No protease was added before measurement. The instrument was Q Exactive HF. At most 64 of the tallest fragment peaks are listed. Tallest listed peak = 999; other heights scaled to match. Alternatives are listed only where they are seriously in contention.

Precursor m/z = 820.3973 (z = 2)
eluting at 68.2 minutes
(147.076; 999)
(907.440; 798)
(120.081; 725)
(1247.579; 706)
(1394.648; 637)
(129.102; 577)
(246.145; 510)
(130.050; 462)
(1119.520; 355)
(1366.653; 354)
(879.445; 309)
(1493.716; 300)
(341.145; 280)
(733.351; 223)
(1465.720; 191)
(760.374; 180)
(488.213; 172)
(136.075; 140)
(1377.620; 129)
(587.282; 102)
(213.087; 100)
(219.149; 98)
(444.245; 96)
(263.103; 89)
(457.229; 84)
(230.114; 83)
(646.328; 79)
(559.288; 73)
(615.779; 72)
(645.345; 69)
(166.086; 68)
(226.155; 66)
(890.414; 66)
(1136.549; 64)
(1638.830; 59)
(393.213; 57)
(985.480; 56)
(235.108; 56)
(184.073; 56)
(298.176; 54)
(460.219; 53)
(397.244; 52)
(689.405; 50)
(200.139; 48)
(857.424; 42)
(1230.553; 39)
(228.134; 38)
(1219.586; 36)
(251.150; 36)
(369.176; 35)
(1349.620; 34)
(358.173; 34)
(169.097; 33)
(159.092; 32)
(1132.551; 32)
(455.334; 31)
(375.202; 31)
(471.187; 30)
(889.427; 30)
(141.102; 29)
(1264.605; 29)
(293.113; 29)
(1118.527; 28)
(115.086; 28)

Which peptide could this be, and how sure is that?
#1 FDLNRNFPDQFVQ (99%)

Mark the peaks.
147.076	y1
907.440	b7
120.081	imm(F)
1247.579	b10
1394.648	b11
246.145	y2
130.050	y1-NH3
1119.520	b9
1366.653	a11
879.445	a7
1493.716	b12
341.145	int. PDQ
733.351	y6
1465.720	a12
760.374	b6
488.213	int. FPDQ
1377.620	b11-NH3
587.282	int. PDQFV
213.087	int. PD
263.103	b2
646.328	b5
615.779	b10-NH3^2
890.414	b7-NH3
393.213	y3
235.108	a2
1230.553	b10-NH3
228.134	y2-H2O
1219.586	a10
358.173	b3-H2O
1132.551	y9-H2O
375.202	y3-H2O
889.427	b7-H2O
1264.605	y10

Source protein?
Carboxypeptidase D (CPD, O75976, Homo sapiens), residues 631 to 643.